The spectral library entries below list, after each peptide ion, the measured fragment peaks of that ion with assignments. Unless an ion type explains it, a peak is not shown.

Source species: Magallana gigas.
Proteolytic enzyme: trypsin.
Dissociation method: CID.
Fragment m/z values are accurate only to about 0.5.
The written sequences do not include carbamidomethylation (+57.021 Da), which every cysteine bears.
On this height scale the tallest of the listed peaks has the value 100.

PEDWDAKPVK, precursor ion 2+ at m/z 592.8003
* 199.1; 9 [a2]
* 227.1; 17 [b2]
* 342.2; 27 [b3]
* 343.3; 34 [y3]
* 471.4; 10 [y4]
* 479.7; 14 [y8++]
* 500.3; 6 [a4]
* 524.4; 5 [y5-H2O]
* 542.4; 38 [y5]
* 543.4; 8 [y5 iso1]
* 544.5; 23 [y9++]
* 584.0; 100 [precursor-H2O++]
* 643.3; 46 [b5]
* 644.3; 13 [b5 iso1]
* 657.4; 23 [y6]
* 658.5; 8 [y6 iso1]
* 714.2; 15 [b6]
* 842.4; 26 [b7]
* 843.5; 38 [y7]
* 844.5; 11 [y7 iso1]
* 958.5; 52 [y8]
* 959.5; 27 [y8 iso1]
* 1038.5; 22 [b9]
* 1039.5; 15 [b9 iso1]
* 1087.6; 11 [y9]
* 1088.6; 6 [y9 iso1]
Assignment confidence: 0.99